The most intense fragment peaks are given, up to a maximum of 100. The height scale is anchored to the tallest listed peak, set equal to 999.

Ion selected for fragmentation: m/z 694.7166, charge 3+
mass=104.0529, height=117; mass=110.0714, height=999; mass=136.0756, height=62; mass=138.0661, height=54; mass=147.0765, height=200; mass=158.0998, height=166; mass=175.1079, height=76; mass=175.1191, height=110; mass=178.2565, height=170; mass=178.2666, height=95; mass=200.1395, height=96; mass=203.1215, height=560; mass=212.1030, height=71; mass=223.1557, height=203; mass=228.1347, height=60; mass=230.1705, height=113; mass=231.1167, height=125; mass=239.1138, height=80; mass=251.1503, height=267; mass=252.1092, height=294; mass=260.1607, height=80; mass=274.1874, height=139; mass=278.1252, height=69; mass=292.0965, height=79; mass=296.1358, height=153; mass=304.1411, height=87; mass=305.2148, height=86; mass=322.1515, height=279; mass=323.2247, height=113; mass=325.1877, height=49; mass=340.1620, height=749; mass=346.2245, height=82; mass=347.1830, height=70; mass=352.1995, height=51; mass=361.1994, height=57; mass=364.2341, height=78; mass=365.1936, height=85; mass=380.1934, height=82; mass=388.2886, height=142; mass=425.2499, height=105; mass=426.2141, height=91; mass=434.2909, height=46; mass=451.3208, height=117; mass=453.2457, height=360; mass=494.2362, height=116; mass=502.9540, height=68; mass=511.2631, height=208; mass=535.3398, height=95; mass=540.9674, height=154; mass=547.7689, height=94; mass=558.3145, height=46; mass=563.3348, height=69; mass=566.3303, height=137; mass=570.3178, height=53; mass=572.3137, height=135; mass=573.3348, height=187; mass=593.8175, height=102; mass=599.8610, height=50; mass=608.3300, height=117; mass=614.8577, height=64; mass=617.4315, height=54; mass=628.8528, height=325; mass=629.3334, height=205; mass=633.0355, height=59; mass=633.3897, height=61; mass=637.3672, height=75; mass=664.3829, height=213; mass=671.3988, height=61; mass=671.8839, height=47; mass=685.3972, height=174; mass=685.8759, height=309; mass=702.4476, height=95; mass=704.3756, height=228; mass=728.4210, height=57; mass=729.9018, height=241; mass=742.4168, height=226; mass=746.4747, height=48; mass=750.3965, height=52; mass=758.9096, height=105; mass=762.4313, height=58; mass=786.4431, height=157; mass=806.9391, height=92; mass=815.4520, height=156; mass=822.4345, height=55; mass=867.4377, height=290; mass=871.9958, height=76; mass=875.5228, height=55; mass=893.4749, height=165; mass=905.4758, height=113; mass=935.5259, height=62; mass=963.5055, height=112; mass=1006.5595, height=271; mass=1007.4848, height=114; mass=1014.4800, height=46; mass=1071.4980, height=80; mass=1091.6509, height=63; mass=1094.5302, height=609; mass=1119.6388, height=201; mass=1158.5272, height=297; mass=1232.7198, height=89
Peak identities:
- y1, 147.0765
- y2, 260.1607
- y4, 511.2631
- y10++, 758.9096
- y11++, 815.4520
- y12++, 871.9958
- b3, 340.1620
- b4, 453.2457
- b5, 566.3303
- b6, 637.3672
- b7++, 535.3398
- b8++, 599.8610
- b9++, 664.3829
- b10++, 729.9018
- b11++, 786.4431
- y4-NH3, 494.2362
- y10-NH3++, 750.3965
- y11-NH3++, 806.9391
- b3-H2O, 322.1515
- a2, 175.1079
- a4, 425.2499
- THL internal, 352.1995
- HLI internal, 364.2341
- IHN internal, 365.1936
- IAK(+304.21) internal, 617.4315
- AK(+304.21)E internal, 633.3897
- IAK(+304.21)E internal, 746.4747
- AK(+304.21)EE internal, 762.4313
- K(+304.21)EEM internal, 822.4345
- M immonium, 104.0529
- H immonium, 110.0714
- cleaved tag, 305.2148
Best candidate: TTHLIAK(+304.21)EEMIHNLQ - firm
Modifications: a TMTpro tag on K7
Calculated monoisotopic mass: 2081.1264 Da
Explained intensity: 36%
Backbone bonds with an ion: 11 of 14
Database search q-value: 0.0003
From protein: 26S proteasome non-ATPase regulatory subunit 12 (Psmd12, Q9D8W5)
Location: 442-456
Observed mass: 2081.128 Da
Order not fixed by the main ion series: T1-H3, H12-N13

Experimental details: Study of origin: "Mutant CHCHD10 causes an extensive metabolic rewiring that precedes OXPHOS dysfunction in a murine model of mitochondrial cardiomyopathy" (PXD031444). The sample material stems from Mus musculus. Sample details: material: heart. Enzymatic digestion was performed using trypsin. The spectra come from Orbitrap Fusion Lumos, and fragmentation was by HCD.